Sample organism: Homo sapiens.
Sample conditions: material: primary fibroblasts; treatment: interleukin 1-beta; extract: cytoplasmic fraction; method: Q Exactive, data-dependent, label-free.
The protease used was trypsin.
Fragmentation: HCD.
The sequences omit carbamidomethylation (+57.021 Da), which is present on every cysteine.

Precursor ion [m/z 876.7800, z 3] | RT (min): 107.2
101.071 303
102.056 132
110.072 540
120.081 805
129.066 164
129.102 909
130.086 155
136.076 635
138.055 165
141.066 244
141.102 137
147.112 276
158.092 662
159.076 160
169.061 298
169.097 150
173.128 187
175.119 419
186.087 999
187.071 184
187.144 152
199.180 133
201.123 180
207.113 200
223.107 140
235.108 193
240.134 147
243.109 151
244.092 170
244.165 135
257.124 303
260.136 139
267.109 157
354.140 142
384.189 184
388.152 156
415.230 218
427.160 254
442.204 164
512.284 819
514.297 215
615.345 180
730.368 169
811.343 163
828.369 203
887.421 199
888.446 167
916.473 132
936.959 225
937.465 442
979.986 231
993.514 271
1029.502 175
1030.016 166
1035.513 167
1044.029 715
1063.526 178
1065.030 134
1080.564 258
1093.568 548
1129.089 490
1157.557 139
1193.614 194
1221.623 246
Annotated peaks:
147.112 → y1
1029.502 → y8
887.421 → y14++
936.959 → y15++
993.514 → y16++
1044.029 → y17++
1093.568 → y18++
1129.089 → y19++
1221.623 → y21++
186.087 → b2
243.109 → b3
442.204 → b5
129.102 → y1-H2O
130.086 → y1-NH3
201.123 → y2-NH3
1035.513 → y17-NH3++
169.061 → b2-NH3
354.140 → b4-NH3
937.465 → b17-NH3++
158.092 → a2
129.066 → internal AG
257.124 → internal AGQ
101.071 → Q immonium
102.056 → E immonium
120.081 → F immonium
136.076 → Y immonium
Proposed peptide: NAGQAVTIVAQYRPEEYSRFEAK via the M+1 peak (90%)
Elemental formula: C116H179N33O37 | Bonds covered: 10 of 22 | Taxon: Homo sapiens